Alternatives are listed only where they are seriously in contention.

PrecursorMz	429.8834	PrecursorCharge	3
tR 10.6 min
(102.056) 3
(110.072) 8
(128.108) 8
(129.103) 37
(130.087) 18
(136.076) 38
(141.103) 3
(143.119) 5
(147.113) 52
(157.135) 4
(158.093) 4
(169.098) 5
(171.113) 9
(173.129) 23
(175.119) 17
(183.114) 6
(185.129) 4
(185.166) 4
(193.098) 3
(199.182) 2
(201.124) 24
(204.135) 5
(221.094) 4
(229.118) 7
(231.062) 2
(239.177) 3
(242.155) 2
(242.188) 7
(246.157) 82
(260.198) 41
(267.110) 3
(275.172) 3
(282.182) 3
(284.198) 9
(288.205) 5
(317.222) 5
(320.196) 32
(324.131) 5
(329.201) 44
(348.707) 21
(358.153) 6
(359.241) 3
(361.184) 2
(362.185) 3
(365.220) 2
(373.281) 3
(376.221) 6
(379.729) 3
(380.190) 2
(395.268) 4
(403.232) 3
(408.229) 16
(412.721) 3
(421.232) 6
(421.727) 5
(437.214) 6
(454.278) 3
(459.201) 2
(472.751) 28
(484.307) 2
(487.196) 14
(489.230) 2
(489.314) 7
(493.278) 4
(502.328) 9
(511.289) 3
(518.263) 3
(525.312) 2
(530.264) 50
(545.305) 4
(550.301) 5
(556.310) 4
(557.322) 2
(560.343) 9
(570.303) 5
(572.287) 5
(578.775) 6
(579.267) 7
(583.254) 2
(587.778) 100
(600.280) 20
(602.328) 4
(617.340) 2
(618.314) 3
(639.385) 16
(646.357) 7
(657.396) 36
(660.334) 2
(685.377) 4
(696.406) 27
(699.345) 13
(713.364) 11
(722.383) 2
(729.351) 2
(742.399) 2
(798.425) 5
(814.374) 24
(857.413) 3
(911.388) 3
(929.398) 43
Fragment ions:
175.119 → y1+
246.157 → y2+
361.184 → y3+
602.328 → y5+
408.229 → y7++
472.751 → y8++
530.264 → y9++
587.778 → y10++
229.118 → b2+
158.093 → y1-NH3+
798.425 → y7-NH3+
578.775 → y10-H2O++
579.267 → y10-NH3++
201.124 → a2+
102.056 → immonium E
Ranking:
1. IDDEGRIQDAR - very strong, 99%
Precursor error: +5.3 ppm | Share of listed intensity explained: 31% | Bond coverage: 8 of 10 | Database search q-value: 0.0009 | Protein match: Nitrogen fixation protein NifU (DVU_0665, Q72EB3) | Protein positions: 45-55 | Taxon: Nitratidesulfovibrio vulgaris | Measured neutral mass: 1286.628 Da
Another precursor seems to contribute: YGHEILK [z=2] - y1+ 147.113, b2+ 221.094, y2+ 260.198, b3+ 358.153, y3+ 373.281, b4+ 487.196, y4+ 502.328, b5+ 600.280, y5+ 639.385, y6+ 696.406, b6+ 713.364

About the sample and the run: The study covers Nitratidesulfovibrio vulgaris str. Hildenborough and Methanococcus maripaludis S2. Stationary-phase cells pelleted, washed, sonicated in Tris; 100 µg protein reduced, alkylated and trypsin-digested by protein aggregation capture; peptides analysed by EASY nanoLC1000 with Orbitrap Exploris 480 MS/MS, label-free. Recorded for this sample: material: whole cells; medium: CCMA medium, anaerobic, 37 °C; time: stationary phase. Proteolysis was carried out with trypsin. Instrument used: Orbitrap Exploris 480. Fragmentation used: HCD.